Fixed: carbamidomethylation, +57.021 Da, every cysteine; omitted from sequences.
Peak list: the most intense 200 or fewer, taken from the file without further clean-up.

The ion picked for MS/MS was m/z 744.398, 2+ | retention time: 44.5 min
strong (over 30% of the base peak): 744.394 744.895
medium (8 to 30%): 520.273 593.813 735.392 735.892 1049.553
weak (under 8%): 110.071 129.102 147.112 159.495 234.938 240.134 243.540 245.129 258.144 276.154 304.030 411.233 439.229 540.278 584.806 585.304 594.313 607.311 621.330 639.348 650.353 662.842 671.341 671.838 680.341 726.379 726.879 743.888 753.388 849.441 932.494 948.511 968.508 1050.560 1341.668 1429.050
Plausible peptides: {"STLHTVNKSPFEK": 0.99}
Chemical formula: C66H106N18O21
Explained intensity: 88%
Bond coverage: 10 of 12
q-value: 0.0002
From protein: Sulfurtransferase complex subunit TusB (tusB, A0A944QUD2)
Order not fixed by the main ion series: S1-T2, P10-F11
Fragment matches: precursor++ at 744.394; precursor++ M+1 at 744.895; y(6) at 735.392; y(9) at 1049.553; y(10)++ at 593.813; y(4) at 520.273; immonium H at 110.071; b(4) at 439.229; y(9) M+1 at 1050.560; y(10)-H2O++ at 584.806; y(8) at 948.511; y(7) at 849.441; y(5) at 607.311; y(11)++ at 650.353; a(4) at 411.233; b(5) at 540.278; y(1)-H2O at 129.102; y(10)-H2O++ M+1 at 585.304; y(10)++ M+1 at 594.313; y(2)-H2O at 258.144; b(9) at 968.508; b(7) at 753.388; b(12)++ at 671.341; b(12) at 1341.668; y(2) at 276.154; b(6)-H2O at 621.330; y(1) at 147.112; b(6) at 639.348; b(12)++ M+1 at 671.838; internal-PF at 245.129

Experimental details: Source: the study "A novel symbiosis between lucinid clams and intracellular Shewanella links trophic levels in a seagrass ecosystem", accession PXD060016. Recorded for this sample: organism: Loripes orbiculatus with symbionts (Candidatus Thiodiazotropha taylori, Shewanella sp.); material: gill tissue; setting: intertidal seagrass sediment. The enzyme used for digestion was trypsin. Acquired on Q Exactive HF with HCD.